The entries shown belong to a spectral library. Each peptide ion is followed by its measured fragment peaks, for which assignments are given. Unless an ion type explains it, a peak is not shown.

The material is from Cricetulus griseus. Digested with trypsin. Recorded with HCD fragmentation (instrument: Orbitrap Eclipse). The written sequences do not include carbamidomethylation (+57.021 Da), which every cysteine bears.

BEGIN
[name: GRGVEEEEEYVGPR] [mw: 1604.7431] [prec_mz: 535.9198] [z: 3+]
Product m/z  height  Ion
329.192  100.0  y3
428.262  89.5  y4
591.326  75.9  y5
720.371  58.4  y6
628.305  47.9  b6
1015.432  43.3  b9
499.263  34.7  b5
886.380  33.7  b8
849.404  33.5  y7
175.118  22.8  y1
END
Reliability: high

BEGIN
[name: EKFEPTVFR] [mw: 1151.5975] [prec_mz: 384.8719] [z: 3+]
Product m/z  height  Ion
322.187  100.0  y2
421.256  78.2  y3
120.080  49.8  imm. F
175.118  44.9  y1
522.303  39.6  y4
601.345  28.9  y5-H2O
516.241  28.6  b4-H2O
240.133  28.1  b2-H2O
387.201  25.0  b3-H2O
305.161  15.0  y2-NH3
310.180  15.0  y5++
534.256  14.8  b4
277.120  14.1  internal FE
249.124  12.1  internal FE-CO
619.355  9.6  y5
714.343  8.9  b6-H2O
504.297  8.3  y4-H2O
405.217  7.4  b3
END
Reliability: high